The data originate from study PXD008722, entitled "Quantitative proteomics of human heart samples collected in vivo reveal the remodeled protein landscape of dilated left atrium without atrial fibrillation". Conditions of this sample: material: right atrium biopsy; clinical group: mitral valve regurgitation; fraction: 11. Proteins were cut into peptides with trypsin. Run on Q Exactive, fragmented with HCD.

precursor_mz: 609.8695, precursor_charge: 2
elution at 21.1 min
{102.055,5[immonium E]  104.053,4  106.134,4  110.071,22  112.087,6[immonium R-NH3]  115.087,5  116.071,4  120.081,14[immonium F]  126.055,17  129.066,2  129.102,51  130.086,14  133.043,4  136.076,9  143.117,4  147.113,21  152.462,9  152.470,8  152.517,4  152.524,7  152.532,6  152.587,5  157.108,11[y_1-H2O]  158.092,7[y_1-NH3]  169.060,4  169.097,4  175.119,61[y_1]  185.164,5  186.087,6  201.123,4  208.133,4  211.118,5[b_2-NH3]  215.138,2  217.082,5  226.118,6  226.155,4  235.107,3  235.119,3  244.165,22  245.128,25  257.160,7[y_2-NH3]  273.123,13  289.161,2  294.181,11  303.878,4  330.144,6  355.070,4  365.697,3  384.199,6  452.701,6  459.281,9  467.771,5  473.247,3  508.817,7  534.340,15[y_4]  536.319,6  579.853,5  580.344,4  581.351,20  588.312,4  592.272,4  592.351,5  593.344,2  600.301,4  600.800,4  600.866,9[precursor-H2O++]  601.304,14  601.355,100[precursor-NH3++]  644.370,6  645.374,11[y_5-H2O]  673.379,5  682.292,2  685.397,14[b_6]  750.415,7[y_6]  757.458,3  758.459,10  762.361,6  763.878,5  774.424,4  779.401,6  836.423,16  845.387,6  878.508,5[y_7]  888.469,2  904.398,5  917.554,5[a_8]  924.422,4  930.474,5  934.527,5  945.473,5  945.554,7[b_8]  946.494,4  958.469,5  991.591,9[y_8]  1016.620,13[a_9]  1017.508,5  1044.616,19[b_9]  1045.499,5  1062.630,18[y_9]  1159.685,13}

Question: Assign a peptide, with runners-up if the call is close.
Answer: RALKSEFLVR [high, 99%]

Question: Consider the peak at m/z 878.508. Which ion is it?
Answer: That peak, m/z 878.508, is y_7: the last 7 residues (KSEFLVR), charge 1+.

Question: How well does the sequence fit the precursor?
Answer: The m/z calculates to 609.8695, so the error is 0.0 ppm.

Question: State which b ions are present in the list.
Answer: b6, b8 and b9.

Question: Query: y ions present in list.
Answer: y1, y4, y6, y7, y8 and y9.